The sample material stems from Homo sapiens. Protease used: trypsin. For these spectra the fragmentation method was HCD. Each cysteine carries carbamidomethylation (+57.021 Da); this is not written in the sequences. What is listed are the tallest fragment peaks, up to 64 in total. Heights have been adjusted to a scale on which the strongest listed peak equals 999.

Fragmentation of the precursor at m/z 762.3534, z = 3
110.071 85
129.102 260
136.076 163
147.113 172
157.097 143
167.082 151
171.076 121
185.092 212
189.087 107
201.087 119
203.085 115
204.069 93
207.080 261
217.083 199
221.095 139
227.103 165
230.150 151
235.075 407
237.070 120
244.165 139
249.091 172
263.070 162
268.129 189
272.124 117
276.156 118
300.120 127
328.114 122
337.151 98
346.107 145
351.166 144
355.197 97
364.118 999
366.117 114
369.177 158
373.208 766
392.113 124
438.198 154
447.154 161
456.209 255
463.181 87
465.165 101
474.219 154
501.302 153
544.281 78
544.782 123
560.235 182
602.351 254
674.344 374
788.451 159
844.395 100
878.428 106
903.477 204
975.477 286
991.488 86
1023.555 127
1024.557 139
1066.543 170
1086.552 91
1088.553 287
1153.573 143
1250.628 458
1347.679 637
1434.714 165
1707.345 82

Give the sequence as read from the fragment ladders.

Converting the precursor at m/z 762.3534 (3+) to neutral mass gives 2284.038 Da.

y ions read from the C-terminal end; the starting point is water plus a proton (19.018):
y1 147.113: +128.095 = K
y2 276.156: +129.043 = E
y3 373.208: +97.052 = P
y4 501.302: +128.094 = K
y5 602.351: +101.049 = T
y7 788.451: +186.100 = a mass that would fit S + V
y8 903.477: +115.026 = D
y9 1066.543: +163.066 = Y
y10 1153.573: +87.030 = S
y11 1250.628: +97.055 = P
y12 1347.679: +97.051 = P
y13 1434.714: +87.035 = S
Mass difference, last y ion to MH+: 850.33 = a gap that this step does not resolve

b series (read from the N-terminus; start 1.007, a proton):
b2 217.083: +216.076 = a mass that would fit D + T, or E + S
b3 364.118: +147.035 = M(+15.99)
b4 465.165: +101.047 = T

b 465.165 plus y 1434.714 differs from the neutral mass plus two protons by 386.17 = a gap that this step does not resolve

The steps fix (216.076 Da)M[+15.9949]T(386.17 Da)SPPSYD(186.100 Da)TKPEK, where a mass stands for residues that they leave open.

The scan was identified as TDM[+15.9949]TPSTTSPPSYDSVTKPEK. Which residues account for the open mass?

216.076 Da is TD, whose residues add up to 216.075.
386.17 Da is PSTT, whose residues add up to 386.180.
186.100 Da is SV, whose residues add up to 186.100.
The peptide's calculated mass is 2284.042 Da.

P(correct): 99%
Ions assigned: y1+ = 147.113 | y2+ = 276.156 | y3+ = 373.208 | y4+ = 501.302 | y5+ = 602.351 | y7+ = 788.451 | y8+ = 903.477 | y9+ = 1066.543 | y10+ = 1153.573 | y11+ = 1250.628 | y12+ = 1347.679 | y12++ = 674.344 | y13+ = 1434.714 | b2+ = 217.083 | b3+ = 364.118 | b4+ = 465.165 | y1-H2O+ = 129.102 | y3-H2O+ = 355.197 | b3-CH4SO+ = 300.120 | b3-H2O+ = 346.107 | b4-H2O+ = 447.154 | a2+ = 189.087 | internal PS-CO = 157.097 | internal PS-H2O = 167.082 | internal PS = 185.092 | internal M[+15.9949]T-CO = 221.095 | internal PE = 227.103 | internal TK = 230.150 | internal DM[+15.9949]-CO = 235.075 | internal M[+15.9949]T = 249.091 | internal DM[+15.9949] = 263.070 | internal SPPS = 369.177 | internal PSYD = 463.181 | internal PSTTS = 474.219 | internal PPSYD = 560.235 | Imm-Y = 136.076